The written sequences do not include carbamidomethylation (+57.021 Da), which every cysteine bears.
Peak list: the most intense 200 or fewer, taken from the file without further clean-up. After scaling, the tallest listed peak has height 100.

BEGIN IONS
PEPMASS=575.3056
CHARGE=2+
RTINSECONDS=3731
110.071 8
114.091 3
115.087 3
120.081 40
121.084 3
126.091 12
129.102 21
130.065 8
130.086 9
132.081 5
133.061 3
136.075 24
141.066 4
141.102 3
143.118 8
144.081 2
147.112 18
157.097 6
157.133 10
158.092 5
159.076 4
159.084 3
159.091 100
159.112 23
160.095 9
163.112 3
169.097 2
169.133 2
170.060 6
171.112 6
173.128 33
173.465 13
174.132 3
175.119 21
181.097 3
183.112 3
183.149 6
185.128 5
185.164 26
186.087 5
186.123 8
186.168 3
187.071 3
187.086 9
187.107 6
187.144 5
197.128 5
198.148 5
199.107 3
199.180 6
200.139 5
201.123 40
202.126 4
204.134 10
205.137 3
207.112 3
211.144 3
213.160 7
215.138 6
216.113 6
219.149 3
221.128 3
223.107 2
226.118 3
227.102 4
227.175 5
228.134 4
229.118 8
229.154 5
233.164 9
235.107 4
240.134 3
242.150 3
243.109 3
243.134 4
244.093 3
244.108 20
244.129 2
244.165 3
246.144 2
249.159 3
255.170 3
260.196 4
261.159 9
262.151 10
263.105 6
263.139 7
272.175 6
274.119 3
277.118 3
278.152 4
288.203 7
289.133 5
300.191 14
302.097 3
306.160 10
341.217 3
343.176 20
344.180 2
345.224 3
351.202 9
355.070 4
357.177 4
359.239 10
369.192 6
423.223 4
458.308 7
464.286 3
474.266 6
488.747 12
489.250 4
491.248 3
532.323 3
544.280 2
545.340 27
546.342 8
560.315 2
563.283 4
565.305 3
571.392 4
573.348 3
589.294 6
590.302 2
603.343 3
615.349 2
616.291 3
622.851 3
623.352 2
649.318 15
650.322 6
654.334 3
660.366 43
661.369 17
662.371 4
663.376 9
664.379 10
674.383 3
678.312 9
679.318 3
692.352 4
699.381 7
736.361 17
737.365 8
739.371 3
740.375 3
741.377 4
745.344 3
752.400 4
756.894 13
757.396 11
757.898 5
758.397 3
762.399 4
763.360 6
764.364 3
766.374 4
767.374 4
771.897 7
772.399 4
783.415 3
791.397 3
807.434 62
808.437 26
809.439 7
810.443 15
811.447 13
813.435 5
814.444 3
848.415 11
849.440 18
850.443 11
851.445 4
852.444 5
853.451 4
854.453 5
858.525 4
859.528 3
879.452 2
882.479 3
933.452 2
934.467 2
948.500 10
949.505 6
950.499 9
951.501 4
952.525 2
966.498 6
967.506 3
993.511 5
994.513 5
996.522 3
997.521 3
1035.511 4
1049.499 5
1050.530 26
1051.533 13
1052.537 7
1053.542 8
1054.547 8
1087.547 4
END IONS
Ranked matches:
1. VGWFDSVALR - confident
PTMs: none; Chemical formula: C54H80N14O14; Precursor error: -1.0 ppm; Explained intensity: 34%; Bond coverage: 9 of 9; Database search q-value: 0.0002; Observed mass: 1148.597 Da
Fragment matches: 120.081 imm F | 121.084 imm F iso1 | 129.102 a2 | 157.097 b2 | 158.092 y1-NH3 | 159.091 imm W | 160.095 imm W iso1 | 175.119 y1 | 288.203 y2 | 343.176 b3 | 344.180 b3 iso1 | 359.239 y3 | 458.308 y4 | 488.747 y8-NH3++ | 489.250 y8-NH3++ iso1 | 545.340 y5 | 546.342 y5 iso1 | 660.366 y6 | 661.369 y6 iso1 | 662.371 y6 iso2 | 807.434 y7 | 808.437 y7 iso1 | 809.439 y7 iso2 | 993.511 y8 | 994.513 y8 iso1 | 1050.530 y9 | 1051.533 y9 iso1 | 1052.537 y9 iso2 | 1053.542 y9 iso3

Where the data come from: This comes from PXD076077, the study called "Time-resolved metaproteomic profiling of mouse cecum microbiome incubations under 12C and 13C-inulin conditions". Mouse cecal microbial communities were incubated anaerobically in diluted medium with inulin, either unlabeled or uniformly 13C-labeled, to trace substrate assimilation into proteins by proteomic stable isotope probing. Samples were taken over a 24-hour time course (0–24 h) with biological replicates and analysed by label-free metaproteomics. The digest was prepared with trypsin. Instrument used: Orbitrap Fusion. Fragmentation used: HCD.